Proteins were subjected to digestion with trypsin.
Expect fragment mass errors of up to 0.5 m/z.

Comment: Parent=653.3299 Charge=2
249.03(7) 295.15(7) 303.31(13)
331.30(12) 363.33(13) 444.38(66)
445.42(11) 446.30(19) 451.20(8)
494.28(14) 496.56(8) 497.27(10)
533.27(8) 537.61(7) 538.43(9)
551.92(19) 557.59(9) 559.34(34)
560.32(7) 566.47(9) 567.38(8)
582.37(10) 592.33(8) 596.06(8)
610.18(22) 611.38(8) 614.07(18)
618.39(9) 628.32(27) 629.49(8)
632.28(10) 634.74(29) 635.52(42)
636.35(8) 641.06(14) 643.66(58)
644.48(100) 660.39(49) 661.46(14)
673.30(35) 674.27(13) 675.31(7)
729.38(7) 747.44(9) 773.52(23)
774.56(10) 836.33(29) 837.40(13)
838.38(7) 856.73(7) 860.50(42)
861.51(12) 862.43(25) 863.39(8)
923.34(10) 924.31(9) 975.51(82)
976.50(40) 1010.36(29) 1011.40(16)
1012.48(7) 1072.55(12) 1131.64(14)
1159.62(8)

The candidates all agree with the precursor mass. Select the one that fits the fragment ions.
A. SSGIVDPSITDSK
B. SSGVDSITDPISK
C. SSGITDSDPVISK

Answer: B

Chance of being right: 99%
Fragment annotation:
331.30,b4
444.38,y4
445.42,y4+i
446.30,b5
533.27,b6
559.34,y5
560.32,y5+i
566.47,y11^2
618.39,a7
628.32,b7-H2O
629.49,b7-H2O+i
644.48,prec-H2O^2
660.39,y6
661.46,y6+i
729.38,b8-H2O
747.44,b8
773.52,y7
774.56,y7+i
860.50,y8
861.51,y8+i
862.43,b9
863.39,b9+i
975.51,y9
976.50,y9+i
1072.55,b11
1131.64,y11
1159.62,b12